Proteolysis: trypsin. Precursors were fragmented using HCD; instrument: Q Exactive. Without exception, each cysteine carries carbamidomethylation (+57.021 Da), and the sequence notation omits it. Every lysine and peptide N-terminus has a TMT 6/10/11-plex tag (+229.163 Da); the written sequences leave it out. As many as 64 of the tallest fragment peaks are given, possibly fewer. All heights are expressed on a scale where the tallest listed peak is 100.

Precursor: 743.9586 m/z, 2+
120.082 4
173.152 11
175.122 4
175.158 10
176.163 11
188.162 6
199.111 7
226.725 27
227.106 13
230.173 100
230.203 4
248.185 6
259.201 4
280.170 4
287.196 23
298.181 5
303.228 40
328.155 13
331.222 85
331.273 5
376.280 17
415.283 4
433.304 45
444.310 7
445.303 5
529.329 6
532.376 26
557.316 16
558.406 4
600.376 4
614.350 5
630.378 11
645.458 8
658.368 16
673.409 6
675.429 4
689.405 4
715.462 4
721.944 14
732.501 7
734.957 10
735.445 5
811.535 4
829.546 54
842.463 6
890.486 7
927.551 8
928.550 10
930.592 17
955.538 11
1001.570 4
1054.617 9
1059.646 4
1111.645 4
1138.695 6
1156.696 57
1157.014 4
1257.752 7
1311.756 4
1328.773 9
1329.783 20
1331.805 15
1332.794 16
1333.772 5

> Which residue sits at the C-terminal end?
Lysine, K.

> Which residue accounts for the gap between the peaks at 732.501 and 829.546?
Gap 97.045: proline (P), residue mass 97.053.

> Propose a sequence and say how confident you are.
* TPETPSLVGK	very high, 99%

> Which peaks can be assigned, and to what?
{"199.111": "int TP", "227.106": "int PE", "230.173": "cleaved tag", "280.170": "int PSL-H2O", "298.181": "int PSL", "303.228": "a1", "328.155": "int PET", "331.222": "b1", "376.280": "y1", "415.283": "y6++", "433.304": "y2", "529.329": "a3", "532.376": "y3", "557.316": "b3", "630.378": "a4", "645.458": "y4", "658.368": "b4", "715.462": "y5-NH3", "732.501": "y5", "734.957": "p-H2O++", "735.445": "p-NH3++", "811.535": "y6-H2O", "829.546": "y6", "842.463": "b6", "927.551": "a7", "930.592": "y7", "955.538": "b7", "1054.617": "b8", "1059.646": "y8", "1111.645": "b9", "1138.695": "y9-H2O", "1156.696": "y9"}

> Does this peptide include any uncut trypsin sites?
Count: 0.

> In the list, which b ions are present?
b1, b3, b4, b6, b7, b8 and b9.